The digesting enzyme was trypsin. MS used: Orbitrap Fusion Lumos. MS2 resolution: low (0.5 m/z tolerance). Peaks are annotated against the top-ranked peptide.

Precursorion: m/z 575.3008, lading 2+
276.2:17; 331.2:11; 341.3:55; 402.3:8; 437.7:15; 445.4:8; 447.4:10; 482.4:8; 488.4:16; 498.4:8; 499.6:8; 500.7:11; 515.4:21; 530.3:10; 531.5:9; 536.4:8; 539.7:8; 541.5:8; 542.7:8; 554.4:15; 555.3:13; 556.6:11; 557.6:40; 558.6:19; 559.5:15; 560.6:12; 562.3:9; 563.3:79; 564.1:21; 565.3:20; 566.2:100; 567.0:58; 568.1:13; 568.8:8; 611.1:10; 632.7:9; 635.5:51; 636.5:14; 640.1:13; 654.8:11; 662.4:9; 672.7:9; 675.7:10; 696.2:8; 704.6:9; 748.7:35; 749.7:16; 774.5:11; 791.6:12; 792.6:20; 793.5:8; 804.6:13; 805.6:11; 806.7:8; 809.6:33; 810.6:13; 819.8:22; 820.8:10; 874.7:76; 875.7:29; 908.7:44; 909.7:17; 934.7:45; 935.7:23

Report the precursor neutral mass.
Mass (neutral) 1148.587 Da, computed as (m/z − 1.00728) × 2.

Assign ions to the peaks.
341.3 [y3 +PPK]; 488.4 [y4 +F]; 635.5 [y5 +F]; 748.7 [y6 +I]; 934.7 [y8 +DA]; 331.2 [b3 +TND]; 402.3 [b4 +A]; 515.4 [b5 +I]; 662.4 [b6 +F]; 809.6 [b7 +F]; 498.4 [b5-NH3]; 791.6 [b7-H2O]; 566.2 [p-H2O^2]; 636.5 [y5 M+1]; 749.7 [y6 M+1]; 810.6 [b7 M+1]; 935.7 [y8 M+1]

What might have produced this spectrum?
TNDAIFFPPK (confidence 99%)

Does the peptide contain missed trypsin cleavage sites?
No, none.

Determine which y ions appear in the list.
y3, y4, y5, y6 and y8.

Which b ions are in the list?
b3, b4, b5, b6 and b7.